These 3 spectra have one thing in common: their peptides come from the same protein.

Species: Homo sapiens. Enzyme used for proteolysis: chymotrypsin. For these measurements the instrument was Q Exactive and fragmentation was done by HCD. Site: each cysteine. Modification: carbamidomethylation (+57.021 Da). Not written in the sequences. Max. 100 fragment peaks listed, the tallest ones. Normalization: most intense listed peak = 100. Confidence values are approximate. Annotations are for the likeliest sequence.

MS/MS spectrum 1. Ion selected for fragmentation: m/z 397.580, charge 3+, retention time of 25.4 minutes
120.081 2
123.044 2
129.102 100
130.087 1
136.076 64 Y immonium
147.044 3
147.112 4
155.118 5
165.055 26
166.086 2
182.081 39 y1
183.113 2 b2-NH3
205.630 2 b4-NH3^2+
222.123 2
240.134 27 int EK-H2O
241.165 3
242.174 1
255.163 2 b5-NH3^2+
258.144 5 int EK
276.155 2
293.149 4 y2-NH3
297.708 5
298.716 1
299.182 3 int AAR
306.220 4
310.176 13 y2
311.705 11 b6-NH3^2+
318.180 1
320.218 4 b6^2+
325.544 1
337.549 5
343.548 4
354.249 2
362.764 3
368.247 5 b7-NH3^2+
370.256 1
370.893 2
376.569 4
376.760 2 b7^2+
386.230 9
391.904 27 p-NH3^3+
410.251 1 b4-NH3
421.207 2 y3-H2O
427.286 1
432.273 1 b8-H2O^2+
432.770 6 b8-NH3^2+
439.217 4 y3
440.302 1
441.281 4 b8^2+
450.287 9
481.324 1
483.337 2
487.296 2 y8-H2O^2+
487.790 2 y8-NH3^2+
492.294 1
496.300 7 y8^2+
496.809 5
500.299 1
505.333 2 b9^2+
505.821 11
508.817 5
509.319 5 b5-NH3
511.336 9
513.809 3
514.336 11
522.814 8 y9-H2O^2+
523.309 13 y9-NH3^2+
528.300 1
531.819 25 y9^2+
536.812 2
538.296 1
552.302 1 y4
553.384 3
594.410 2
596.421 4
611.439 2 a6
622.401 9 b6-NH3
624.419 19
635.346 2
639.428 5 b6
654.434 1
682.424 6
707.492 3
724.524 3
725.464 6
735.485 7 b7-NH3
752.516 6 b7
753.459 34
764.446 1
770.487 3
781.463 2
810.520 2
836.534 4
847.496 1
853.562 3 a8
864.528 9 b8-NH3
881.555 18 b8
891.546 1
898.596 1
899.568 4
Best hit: KAARVIIEKY
How sure: very strong

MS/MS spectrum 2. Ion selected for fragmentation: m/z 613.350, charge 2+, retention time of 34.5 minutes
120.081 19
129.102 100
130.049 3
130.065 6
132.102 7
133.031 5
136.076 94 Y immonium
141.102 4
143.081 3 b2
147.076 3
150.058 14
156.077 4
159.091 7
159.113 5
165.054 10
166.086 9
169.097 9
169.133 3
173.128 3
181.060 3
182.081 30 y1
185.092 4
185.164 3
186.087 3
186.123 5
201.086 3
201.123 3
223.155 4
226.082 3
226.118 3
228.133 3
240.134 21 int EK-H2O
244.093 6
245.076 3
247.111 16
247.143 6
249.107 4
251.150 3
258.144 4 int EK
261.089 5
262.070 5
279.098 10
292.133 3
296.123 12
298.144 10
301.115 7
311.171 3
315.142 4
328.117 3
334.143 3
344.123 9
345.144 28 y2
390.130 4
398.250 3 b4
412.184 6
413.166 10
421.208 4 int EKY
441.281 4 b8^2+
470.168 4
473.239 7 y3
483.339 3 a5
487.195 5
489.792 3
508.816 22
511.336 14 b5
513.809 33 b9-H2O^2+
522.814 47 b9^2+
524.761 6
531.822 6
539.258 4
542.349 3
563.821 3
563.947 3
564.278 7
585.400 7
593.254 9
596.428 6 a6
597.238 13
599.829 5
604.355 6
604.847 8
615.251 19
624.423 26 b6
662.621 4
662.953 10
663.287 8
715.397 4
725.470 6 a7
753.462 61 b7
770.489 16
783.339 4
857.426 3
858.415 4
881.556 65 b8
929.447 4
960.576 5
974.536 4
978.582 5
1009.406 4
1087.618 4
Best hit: AARVIIEKYY
How sure: very strong

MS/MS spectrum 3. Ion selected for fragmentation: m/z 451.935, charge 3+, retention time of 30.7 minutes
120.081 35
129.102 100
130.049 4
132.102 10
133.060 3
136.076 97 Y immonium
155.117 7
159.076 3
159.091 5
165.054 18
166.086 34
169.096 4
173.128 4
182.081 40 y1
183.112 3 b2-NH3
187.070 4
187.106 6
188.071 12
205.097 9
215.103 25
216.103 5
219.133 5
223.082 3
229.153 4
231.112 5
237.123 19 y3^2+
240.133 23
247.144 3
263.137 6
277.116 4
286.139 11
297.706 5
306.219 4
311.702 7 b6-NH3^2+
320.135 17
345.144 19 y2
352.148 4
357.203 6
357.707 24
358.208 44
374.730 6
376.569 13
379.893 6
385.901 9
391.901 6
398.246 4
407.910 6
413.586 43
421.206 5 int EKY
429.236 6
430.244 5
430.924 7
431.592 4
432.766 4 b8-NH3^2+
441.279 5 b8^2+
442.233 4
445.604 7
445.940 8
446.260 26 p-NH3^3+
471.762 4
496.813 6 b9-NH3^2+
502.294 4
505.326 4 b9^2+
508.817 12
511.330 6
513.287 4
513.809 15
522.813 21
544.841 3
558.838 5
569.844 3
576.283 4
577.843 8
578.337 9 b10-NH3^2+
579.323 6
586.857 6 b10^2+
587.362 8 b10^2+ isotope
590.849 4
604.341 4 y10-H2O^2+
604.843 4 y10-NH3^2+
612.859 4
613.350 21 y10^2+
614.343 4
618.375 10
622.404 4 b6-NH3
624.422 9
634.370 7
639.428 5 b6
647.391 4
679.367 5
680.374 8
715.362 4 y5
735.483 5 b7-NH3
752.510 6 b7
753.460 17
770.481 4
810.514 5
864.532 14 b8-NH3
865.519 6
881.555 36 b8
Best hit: KAARVIIEKYY
How sure: very strong

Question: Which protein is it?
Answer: Small ribosomal subunit protein eS17 (RPS17, P08708).

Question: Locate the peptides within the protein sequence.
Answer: KAARVIIEKY (11-20), KAARVIIEKYY (11-21), AARVIIEKYY (12-21).

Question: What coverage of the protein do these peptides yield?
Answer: A total of 11 of 135 residues (8%).